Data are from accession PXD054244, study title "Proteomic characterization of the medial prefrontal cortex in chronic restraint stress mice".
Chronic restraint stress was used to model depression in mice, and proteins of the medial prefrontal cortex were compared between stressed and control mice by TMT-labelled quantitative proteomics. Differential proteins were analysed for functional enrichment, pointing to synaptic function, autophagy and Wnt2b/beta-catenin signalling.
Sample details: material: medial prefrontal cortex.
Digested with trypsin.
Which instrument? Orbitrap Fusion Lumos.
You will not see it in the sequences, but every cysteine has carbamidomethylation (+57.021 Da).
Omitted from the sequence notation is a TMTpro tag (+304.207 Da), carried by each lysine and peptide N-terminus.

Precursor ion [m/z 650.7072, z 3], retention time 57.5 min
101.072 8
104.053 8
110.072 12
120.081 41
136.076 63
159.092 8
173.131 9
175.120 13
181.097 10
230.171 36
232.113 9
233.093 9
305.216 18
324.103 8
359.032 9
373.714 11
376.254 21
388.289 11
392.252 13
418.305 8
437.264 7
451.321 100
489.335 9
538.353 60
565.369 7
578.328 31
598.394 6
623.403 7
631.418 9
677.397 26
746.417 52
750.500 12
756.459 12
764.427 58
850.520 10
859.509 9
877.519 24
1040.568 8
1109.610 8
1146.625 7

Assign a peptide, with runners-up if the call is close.
#1 SWVSLYCVLSK, secure, 99%

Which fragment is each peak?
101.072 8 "n/a"
104.053 8 "n/a"
110.072 12 "n/a"
120.081 41 "n/a"
136.076 63 "immonium Y"
159.092 8 "immonium W"
173.131 9 "n/a"
175.120 13 "n/a"
181.097 10 "n/a"
230.171 36 "n/a"
232.113 9 "n/a"
233.093 9 "n/a"
305.216 18 "intact tag"
324.103 8 "YC internal"
359.032 9 "n/a"
373.714 11 "n/a"
376.254 21 "n/a"
388.289 11 "n/a"
392.252 13 "b1"
418.305 8 "n/a"
437.264 7 "n/a"
451.321 100 "y1"
489.335 9 "n/a"
538.353 60 "y2"
565.369 7 "n/a"
578.328 31 "b2"
598.394 6 "n/a"
623.403 7 "n/a"
631.418 9 "n/a"
677.397 26 "b3"
746.417 52 "b4-18"
750.500 12 "y4"
756.459 12 "n/a"
764.427 58 "b4"
850.520 10 "n/a"
859.509 9 "b5-18"
877.519 24 "b5"
1040.568 8 "b6"
1109.610 8 "n/a"
1146.625 7 "n/a"

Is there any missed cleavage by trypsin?
None were missed.

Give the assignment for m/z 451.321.
m/z 451.321, ion y1, the last residue (K), charge 1+.

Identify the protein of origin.
Spectrin beta chain (Sptbn4, Q8VIE5), residues 2438 to 2448.